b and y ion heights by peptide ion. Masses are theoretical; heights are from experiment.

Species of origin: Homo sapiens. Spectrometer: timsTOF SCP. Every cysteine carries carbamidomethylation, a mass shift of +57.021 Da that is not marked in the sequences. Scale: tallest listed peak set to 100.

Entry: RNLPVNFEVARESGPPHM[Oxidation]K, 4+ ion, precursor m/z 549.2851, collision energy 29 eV
m/z=384.235 intensity=53 id=b3,
m/z=528.260 intensity=46 id=y4,
m/z=563.277 intensity=100 id=y10²⁺,
m/z=580.357 intensity=48 id=b5,
m/z=625.313 intensity=44 id=y5,
m/z=677.333 intensity=90 id=y12²⁺,
m/z=694.399 intensity=69 id=b6,
m/z=807.888 intensity=73 id=y14²⁺,
m/z=970.510 intensity=40 id=b8

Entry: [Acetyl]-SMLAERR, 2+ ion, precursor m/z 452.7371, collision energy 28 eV
m/z=331.220 intensity=56 id=y2,
m/z=374.174 intensity=60 id=b3,
m/z=445.212 intensity=92 id=b4,
m/z=460.263 intensity=77 id=y3,
m/z=531.300 intensity=79 id=y4,
m/z=574.254 intensity=46 id=b5,
m/z=644.384 intensity=100 id=y5,
m/z=730.355 intensity=66 id=b6,
m/z=775.424 intensity=27 id=y6

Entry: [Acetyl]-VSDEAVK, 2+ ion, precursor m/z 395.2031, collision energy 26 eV
m/z=229.118 intensity=23 id=b2,
m/z=317.218 intensity=18 id=y3,
m/z=344.145 intensity=43 id=b3,
m/z=446.261 intensity=100 id=y4,
m/z=544.225 intensity=23 id=b5,
m/z=561.288 intensity=71 id=y5

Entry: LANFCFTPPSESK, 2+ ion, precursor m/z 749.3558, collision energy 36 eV
m/z=299.171 intensity=97 id=b3,
m/z=606.270 intensity=87 id=b5,
m/z=644.325 intensity=100 id=y6,
m/z=745.373 intensity=80 id=y7,
m/z=1351.599 intensity=74 id=b12

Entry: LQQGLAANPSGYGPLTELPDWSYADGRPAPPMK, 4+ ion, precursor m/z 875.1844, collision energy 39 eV
m/z=427.230 intensity=73 id=b4,
m/z=472.259 intensity=39 id=y4,
m/z=540.314 intensity=81 id=b5,
m/z=611.351 intensity=53 id=b6,
m/z=640.349 intensity=84 id=y6,
m/z=682.388 intensity=100 id=b7,
m/z=796.431 intensity=23 id=b8,
m/z=844.398 intensity=81 id=y15²⁺,
m/z=893.484 intensity=24 id=b9,
m/z=1015.986 intensity=64 id=y18²⁺,
m/z=1072.528 intensity=70 id=y19²⁺,
m/z=1149.565 intensity=99 id=y21²⁺

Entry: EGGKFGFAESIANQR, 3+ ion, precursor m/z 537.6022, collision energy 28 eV
m/z=301.174 intensity=100 id=y5²⁺,
m/z=409.212 intensity=48 id=y7²⁺,
m/z=417.220 intensity=54 id=y3,
m/z=488.258 intensity=61 id=y4,
m/z=601.342 intensity=52 id=y5,
m/z=688.374 intensity=18 id=y6,
m/z=723.346 intensity=22 id=b7,
m/z=794.383 intensity=17 id=b8,
m/z=817.416 intensity=27 id=y7,
m/z=1010.458 intensity=28 id=b10

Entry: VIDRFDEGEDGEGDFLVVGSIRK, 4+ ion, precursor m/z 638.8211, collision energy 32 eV
m/z=330.214 intensity=49 id=y6²⁺,
m/z=373.695 intensity=31 id=b6²⁺,
m/z=416.298 intensity=24 id=y3,
m/z=436.290 intensity=53 id=y8²⁺,
m/z=466.727 intensity=53 id=b8²⁺,
m/z=484.288 intensity=45 id=b4,
m/z=503.330 intensity=40 id=y4,
m/z=509.824 intensity=66 id=y9²⁺,
m/z=531.249 intensity=33 id=b9²⁺,
m/z=560.352 intensity=100 id=y5,
m/z=595.848 intensity=23 id=y11²⁺,
m/z=631.356 intensity=24 id=b5,
m/z=659.420 intensity=81 id=y6,
m/z=660.370 intensity=44 id=y12²⁺,
m/z=681.794 intensity=40 id=b12²⁺,
m/z=688.880 intensity=34 id=y13²⁺,
m/z=746.383 intensity=30 id=b6,
m/z=746.394 intensity=45 id=y14²⁺,
m/z=758.488 intensity=33 id=y7,
m/z=810.915 intensity=39 id=y15²⁺,
m/z=841.352 intensity=38 id=b15²⁺,
m/z=871.572 intensity=58 id=y8,
m/z=875.426 intensity=23 id=b7,
m/z=903.947 intensity=49 id=y17²⁺,
m/z=932.447 intensity=4 id=b8,
m/z=1018.641 intensity=28 id=y9,
m/z=1061.490 intensity=17 id=b9,
m/z=1176.517 intensity=23 id=b10,
m/z=1233.538 intensity=14 id=b11,
m/z=1534.629 intensity=16 id=b14

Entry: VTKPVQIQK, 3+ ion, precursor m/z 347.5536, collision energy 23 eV
m/z=275.171 intensity=26 id=y2,
m/z=308.195 intensity=12 id=y5²⁺,
m/z=356.721 intensity=40 id=y6²⁺,
m/z=388.255 intensity=100 id=y3,
m/z=420.769 intensity=35 id=y7²⁺,
m/z=516.314 intensity=23 id=y4,
m/z=525.340 intensity=24 id=b5,
m/z=615.382 intensity=29 id=y5,
m/z=712.435 intensity=75 id=y6